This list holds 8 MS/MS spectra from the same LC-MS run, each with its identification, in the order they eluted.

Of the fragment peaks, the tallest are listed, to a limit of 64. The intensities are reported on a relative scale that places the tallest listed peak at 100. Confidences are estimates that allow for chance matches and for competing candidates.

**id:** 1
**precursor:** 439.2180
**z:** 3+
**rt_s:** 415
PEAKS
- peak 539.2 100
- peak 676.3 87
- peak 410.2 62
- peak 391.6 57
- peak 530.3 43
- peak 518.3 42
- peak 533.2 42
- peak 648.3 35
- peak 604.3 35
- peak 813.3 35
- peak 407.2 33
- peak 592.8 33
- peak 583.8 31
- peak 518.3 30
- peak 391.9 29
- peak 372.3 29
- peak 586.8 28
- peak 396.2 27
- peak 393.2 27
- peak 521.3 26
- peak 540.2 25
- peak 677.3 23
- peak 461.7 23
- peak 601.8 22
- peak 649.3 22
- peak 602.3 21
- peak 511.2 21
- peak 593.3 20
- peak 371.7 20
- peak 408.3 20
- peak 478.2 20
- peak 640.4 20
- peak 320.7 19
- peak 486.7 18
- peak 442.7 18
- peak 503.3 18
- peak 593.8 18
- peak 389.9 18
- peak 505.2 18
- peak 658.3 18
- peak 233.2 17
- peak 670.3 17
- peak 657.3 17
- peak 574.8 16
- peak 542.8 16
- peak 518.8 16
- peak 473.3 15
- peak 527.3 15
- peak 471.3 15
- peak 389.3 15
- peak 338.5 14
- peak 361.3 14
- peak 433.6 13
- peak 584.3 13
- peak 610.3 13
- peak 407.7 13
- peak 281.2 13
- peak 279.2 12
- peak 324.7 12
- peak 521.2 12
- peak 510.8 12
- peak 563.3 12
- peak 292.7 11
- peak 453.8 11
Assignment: [+42.0106]-THEEHHAAKTL
Chance of being right: 99%
Not ruled out: -
Fragment ions:
mz,ion
233.2,y2+
281.2,b2+
320.7,y6++
361.3,y3+
389.3,y7++
391.6,y10+++
407.2,b6++
410.2,b3+
442.7,b7++
453.8,y8++
478.2,b8++
503.3,y5+
518.3,y9++
521.2,b4-H2O+
539.2,b4+
540.2,b4+ M+1
586.8,y10++
592.8,b10++
640.4,y6+
676.3,b5+
677.3,b5+ M+1
813.3,b6+

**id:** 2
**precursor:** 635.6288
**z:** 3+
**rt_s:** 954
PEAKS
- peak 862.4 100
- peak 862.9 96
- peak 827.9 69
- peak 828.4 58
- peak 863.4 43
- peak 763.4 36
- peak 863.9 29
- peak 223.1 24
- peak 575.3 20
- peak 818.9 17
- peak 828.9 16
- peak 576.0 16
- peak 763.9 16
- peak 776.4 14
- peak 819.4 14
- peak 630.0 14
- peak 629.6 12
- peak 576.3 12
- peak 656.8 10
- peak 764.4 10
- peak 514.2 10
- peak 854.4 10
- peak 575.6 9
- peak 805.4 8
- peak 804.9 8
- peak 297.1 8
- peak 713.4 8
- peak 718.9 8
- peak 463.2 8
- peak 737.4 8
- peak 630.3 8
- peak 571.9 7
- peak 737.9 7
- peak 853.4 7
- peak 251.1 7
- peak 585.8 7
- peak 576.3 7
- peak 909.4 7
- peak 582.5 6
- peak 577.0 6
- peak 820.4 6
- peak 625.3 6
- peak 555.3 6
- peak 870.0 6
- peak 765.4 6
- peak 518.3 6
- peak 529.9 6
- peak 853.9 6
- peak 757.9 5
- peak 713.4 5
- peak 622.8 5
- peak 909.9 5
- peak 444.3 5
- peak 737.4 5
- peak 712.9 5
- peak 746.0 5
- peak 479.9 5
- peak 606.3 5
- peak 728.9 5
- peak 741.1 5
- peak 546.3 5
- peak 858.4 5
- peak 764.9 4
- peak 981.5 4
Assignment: SYETIGKTTKTPEDGDY
Chance of being right: 99%
Not ruled out: -
Fragment ions:
mz,ion
223.1,a2+
251.1,b2+
297.1,y2+
575.3,b16+++
630.0,p-H2O+++
712.9,y13++
718.9,b13++
763.4,y14++
776.4,b14++
804.9,b15++
818.9,y15-H2O++
827.9,y15++
862.4,b16++
909.4,y16++
981.5,b9+

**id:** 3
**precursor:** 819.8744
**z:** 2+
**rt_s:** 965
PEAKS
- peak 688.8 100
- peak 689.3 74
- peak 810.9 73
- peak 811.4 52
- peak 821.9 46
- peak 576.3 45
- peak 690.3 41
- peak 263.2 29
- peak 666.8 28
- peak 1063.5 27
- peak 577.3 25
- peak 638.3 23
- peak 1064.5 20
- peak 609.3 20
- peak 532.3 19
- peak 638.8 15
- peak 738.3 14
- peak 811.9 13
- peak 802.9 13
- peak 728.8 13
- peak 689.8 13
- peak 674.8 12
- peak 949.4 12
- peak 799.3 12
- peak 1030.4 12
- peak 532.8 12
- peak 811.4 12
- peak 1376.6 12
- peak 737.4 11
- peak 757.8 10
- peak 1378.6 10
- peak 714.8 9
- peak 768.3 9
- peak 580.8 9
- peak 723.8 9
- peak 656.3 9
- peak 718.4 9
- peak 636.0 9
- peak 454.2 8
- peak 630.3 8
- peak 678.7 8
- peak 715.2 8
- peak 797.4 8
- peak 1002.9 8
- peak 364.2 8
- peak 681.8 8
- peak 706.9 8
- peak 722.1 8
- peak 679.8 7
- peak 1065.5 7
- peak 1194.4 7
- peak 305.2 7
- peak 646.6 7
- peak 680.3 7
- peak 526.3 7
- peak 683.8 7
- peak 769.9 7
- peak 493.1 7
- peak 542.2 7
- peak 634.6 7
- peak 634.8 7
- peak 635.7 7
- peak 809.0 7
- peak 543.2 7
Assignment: VHRDTPENNPDTPF
Chance of being right: 99%
Not ruled out: -
Fragment ions:
mz,ion
263.2,y2+
364.2,y3+
532.3,b9++
576.3,y5+
580.8,b10++
609.3,b5+
638.3,b11++
688.8,b12++
689.3,b6-NH3+
690.3,y6+
737.4,b13++
810.9,p-H2O++
949.4,b8+
1030.4,y9+
1063.5,b9+
1064.5,b9+ M+1
1376.6,b12+

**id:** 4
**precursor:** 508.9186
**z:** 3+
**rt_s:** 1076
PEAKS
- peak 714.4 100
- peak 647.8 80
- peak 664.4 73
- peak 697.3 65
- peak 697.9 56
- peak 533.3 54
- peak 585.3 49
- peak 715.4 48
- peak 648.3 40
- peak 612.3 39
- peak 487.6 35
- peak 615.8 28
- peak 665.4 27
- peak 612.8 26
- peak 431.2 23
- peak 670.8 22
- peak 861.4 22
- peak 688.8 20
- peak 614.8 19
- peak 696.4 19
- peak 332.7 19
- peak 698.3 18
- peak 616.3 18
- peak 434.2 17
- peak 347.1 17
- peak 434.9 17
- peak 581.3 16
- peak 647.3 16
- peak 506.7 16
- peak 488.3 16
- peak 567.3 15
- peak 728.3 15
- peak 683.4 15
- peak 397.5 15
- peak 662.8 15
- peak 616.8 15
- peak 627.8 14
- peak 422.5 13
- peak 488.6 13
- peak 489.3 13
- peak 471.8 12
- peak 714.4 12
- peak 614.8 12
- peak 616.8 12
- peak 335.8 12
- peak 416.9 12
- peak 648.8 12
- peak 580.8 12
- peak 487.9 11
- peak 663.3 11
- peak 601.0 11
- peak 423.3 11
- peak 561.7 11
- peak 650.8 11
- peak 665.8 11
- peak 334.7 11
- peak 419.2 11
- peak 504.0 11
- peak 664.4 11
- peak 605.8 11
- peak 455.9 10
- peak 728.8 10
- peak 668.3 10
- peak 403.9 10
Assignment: VRVDDEM[+15.9949]PQHAVL
Chance of being right: 99%
Not ruled out: -
Fragment ions:
mz,ion
332.7,y6++
431.2,b7++
567.3,y5+
585.3,b5+
612.3,b10++
647.8,b11++
664.4,y6+
697.3,b12++
714.4,b6+
861.4,b7+

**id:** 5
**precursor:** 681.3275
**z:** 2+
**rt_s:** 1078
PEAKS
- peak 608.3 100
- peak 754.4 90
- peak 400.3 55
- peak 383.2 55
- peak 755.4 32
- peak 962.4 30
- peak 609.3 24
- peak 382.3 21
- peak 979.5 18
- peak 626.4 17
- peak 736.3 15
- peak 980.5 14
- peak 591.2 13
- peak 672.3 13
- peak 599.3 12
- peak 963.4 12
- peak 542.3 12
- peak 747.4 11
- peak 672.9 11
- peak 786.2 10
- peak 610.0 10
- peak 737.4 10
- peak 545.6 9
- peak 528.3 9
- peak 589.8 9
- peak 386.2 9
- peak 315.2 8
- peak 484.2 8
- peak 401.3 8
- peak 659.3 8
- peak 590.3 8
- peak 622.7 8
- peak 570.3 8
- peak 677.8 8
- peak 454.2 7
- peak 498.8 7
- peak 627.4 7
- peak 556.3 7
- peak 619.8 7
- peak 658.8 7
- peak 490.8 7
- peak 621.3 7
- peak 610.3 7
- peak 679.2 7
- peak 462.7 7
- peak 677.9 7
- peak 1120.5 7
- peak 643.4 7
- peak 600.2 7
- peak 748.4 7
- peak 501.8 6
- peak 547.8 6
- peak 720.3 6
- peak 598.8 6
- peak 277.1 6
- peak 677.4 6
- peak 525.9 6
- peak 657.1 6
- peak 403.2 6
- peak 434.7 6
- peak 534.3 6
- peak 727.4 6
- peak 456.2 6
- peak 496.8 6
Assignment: LKGTPEQPQC[+57.0215]GF
Chance of being right: 99%
Not ruled out: -
Fragment ions:
mz,ion
382.3,b4-H2O+
383.2,y3+
400.3,b4+
401.3,b4+ M+1
570.3,b10++
590.3,y5-H2O+
591.2,y5-NH3+
608.3,y5+
609.3,y5+ M+1
626.4,b6+
627.4,b6+ M+1
672.3,p-H2O++
736.3,y6+
754.4,b7+
755.4,b7+ M+1
962.4,y8+
963.4,y8+ M+1
979.5,b9+
980.5,b9+ M+1
1120.5,y10+

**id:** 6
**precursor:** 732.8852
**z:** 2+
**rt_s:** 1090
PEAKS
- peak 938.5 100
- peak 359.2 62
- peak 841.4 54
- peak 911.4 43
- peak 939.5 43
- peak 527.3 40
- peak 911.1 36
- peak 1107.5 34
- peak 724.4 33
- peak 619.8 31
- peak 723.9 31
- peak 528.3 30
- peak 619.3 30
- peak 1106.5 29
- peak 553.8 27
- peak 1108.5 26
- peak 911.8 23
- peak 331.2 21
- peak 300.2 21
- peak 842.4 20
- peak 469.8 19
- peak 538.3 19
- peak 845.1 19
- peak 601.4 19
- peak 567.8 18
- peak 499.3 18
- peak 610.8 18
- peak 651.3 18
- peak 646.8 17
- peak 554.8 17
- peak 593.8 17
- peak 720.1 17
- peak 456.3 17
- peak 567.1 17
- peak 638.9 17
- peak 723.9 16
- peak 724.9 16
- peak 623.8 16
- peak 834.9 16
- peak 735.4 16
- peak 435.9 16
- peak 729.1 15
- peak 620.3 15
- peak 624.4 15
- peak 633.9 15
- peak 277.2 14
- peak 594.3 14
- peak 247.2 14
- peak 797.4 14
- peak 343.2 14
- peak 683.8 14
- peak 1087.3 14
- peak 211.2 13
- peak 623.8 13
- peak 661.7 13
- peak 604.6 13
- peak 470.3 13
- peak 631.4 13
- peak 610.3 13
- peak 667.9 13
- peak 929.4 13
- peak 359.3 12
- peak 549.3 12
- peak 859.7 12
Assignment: KVMPAPPPKENAW
Chance of being right: 99%
Not ruled out: -
Fragment ions:
mz,ion
211.2,b2-NH3+
331.2,a3+
359.2,b3+
456.3,b4+
469.8,y8++
499.3,a5+
527.3,b5+
553.8,y10++
619.3,y11++
624.4,b6+
723.9,p-H2O++
841.4,y7+
842.4,y7+ M+1
929.4,b9-NH3+
938.5,y8+
939.5,y8+ M+1
1106.5,y10+

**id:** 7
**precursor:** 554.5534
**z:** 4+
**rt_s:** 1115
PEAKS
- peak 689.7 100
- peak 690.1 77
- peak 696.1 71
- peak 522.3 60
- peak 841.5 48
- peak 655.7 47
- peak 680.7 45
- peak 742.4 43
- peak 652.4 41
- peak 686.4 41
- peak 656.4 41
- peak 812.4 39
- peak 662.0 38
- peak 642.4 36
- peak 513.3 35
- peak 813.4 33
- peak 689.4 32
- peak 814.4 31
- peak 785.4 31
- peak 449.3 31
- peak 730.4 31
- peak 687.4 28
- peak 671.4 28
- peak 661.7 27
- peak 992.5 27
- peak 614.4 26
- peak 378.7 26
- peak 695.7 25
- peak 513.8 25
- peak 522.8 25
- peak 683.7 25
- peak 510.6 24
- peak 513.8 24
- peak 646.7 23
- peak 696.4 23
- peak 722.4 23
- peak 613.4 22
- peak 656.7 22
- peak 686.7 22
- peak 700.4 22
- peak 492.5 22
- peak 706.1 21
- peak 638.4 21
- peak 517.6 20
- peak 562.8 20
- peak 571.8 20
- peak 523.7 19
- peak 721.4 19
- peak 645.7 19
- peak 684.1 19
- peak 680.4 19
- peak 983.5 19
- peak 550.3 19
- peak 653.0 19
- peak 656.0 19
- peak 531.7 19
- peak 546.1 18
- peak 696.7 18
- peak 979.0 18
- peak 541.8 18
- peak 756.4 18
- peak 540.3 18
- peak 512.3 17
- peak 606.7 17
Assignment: TGRIQEAGTEVVKAKAGAGSATL
Chance of being right: 90%
Not ruled out: -
Fragment ions:
mz,ion
378.7,b7++
522.3,b10++
550.3,p-H2O++++
571.8,b11++
662.0,b21+++
730.4,y16++
756.4,b7+

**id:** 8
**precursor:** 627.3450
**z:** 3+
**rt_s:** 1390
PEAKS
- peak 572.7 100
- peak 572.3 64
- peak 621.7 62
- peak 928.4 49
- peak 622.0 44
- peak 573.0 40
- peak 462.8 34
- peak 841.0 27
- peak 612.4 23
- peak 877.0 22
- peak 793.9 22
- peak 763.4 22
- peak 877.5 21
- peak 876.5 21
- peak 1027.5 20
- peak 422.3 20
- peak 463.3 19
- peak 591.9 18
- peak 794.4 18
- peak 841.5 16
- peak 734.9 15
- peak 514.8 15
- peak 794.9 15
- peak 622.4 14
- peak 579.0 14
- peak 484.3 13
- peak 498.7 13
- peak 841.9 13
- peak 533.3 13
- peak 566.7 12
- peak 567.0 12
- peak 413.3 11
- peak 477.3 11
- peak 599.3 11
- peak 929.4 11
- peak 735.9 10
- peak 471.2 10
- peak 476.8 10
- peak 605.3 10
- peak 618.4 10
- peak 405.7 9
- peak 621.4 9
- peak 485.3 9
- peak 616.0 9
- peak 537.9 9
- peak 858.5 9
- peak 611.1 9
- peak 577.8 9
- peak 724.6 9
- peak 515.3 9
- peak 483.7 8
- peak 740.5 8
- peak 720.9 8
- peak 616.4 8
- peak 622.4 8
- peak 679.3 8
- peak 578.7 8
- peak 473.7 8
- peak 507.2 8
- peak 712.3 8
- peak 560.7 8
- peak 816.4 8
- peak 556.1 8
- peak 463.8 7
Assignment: KANVAKAGLVDDFEKKF
Chance of being right: 99%
Not ruled out: -
Fragment ions:
mz,ion
413.3,b4+
422.3,y3+
476.8,b10++
484.3,b5+
533.3,y4-H2O+
572.7,b16+++
591.9,b12++
599.3,y10++
612.4,b6+
621.7,p-H2O+++
740.5,b8+
793.9,b15++
841.0,y15++
876.5,y16++
928.4,y7+
929.4,y7+ M+1
1027.5,y8+

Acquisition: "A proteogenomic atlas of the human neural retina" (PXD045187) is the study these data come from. The biological source of the sample is Homo sapiens. The sample: material: neural retina; clinical group: healthy (no visual impairment). Digested with chymotrypsin. MS used: timsTOF Pro 2. Fragments were measured at unit resolution, so match them within 0.5 m/z.